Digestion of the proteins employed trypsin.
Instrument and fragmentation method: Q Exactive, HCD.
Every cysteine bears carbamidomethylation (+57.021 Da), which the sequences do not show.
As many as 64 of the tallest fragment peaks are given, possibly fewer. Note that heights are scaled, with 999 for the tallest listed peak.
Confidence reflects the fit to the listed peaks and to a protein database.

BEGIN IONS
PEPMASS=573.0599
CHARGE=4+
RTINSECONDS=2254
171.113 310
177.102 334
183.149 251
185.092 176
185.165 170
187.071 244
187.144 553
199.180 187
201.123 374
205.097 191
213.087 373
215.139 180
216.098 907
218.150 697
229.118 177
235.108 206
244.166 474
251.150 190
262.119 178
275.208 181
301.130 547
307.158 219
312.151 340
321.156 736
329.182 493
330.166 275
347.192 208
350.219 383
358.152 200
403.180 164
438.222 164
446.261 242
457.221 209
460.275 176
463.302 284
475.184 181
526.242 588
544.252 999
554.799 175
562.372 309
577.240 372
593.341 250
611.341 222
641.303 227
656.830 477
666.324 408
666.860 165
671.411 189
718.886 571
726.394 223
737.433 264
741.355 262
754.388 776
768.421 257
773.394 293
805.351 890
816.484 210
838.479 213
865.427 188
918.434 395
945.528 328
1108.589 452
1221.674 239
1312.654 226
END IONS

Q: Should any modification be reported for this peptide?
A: No.

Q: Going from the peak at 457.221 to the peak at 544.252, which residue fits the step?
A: Here the gap is 87.031, a match for serine (S) with its residue mass of 87.032.

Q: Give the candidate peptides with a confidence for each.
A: YHGVSPIVSQLYEDKLIEAK
P(correct): 99%
Close rivals: none

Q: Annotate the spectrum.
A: 544.252 b5; 216.098 internal SQ; 754.388 b7; 321.156 b6 2+; 218.150 y2; 526.242 b5-H2O; 718.886 y12 2+; 301.130 b2; 329.182 y3-H2O; 1108.589 y9; 201.123 y2-NH3; 312.151 b6-H2O 2+; 945.528 y8; 330.166 y3-NH3; 768.421 y13 2+; 1221.674 y10; 641.303 b6; 726.394 a7; 611.341 y10 2+; 816.484 y7; 457.221 b4; 347.192 y3; 358.152 b3; 460.275 y4; 185.092 internal SP; 554.799 y9 2+; 666.860 y11-NH3 2+

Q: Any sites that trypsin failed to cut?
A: 1, C-terminal to K15.

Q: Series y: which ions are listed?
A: y2, y3, y4, y7, y8, y9, y10, y12 and y13.

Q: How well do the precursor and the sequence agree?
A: The mass error is +2.3 ppm, as the calculated m/z is 573.0586.

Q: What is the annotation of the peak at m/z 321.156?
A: m/z 321.156 is assigned as b6 2+, that is, the first 6 residues (YHGVSP), charge 2+.